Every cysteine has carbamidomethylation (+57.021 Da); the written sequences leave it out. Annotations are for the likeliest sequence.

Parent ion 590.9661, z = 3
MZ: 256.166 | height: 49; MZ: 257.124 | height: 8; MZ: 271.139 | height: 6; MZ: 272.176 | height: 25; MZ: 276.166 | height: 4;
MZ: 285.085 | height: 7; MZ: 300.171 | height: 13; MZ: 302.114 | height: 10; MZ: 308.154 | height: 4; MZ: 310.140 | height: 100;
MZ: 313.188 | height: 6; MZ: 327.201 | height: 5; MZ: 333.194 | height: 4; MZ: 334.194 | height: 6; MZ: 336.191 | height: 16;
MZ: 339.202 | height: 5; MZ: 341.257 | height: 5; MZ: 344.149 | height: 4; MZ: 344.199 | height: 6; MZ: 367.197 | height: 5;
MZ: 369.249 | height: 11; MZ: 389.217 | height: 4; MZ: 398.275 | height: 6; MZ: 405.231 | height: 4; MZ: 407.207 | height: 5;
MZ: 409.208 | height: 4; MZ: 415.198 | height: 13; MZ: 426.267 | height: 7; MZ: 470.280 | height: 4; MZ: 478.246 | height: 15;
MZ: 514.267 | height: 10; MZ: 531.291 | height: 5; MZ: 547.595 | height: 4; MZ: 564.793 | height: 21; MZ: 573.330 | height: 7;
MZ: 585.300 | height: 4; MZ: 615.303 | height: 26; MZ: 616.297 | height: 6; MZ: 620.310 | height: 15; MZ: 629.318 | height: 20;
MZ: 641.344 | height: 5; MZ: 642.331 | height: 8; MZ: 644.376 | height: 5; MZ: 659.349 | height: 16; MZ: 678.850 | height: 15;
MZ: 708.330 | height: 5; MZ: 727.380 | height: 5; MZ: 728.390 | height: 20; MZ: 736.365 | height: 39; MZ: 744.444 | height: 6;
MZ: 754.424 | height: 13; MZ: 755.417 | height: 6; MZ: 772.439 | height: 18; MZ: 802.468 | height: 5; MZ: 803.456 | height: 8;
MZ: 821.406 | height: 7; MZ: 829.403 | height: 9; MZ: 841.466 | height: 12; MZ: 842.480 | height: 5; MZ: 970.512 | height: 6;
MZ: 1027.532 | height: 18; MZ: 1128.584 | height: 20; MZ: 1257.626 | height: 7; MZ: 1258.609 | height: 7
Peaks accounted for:
  276.166 y2
  407.207 y3
  478.246 y4
  615.303 y5
  308.154 y5^2
  728.390 y6
  841.466 y7
  970.512 y8
  1027.532 y9
  1128.584 y10
  564.793 y10^2
  1257.626 y11
  629.318 y11^2
  678.850 y12^2
  736.365 y13^2
  829.403 y14^2
  300.171 b2
  415.198 b3
  514.267 b4
  620.310 y11-18^2
  272.176 a2
  302.114 internal WD
Plausible peptides:
- IWDVETGELLHAMTR (prob. 0.99)
PTMs: none
Chemical formula: C78H123N21O24S
Monoisotopic mass: 1769.8771 Da
Intensity explained: 44%
Cleavages seen: 13 of 14
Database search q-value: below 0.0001
Neutral mass: 1769.876 Da
Order not fixed by the main ion series: T14-R15

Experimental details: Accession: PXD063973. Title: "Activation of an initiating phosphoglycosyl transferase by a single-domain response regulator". organism=Myxococcus xanthus DK 1622. The digest was prepared with trypsin. Measured on Orbitrap Exploris 480 (HCD).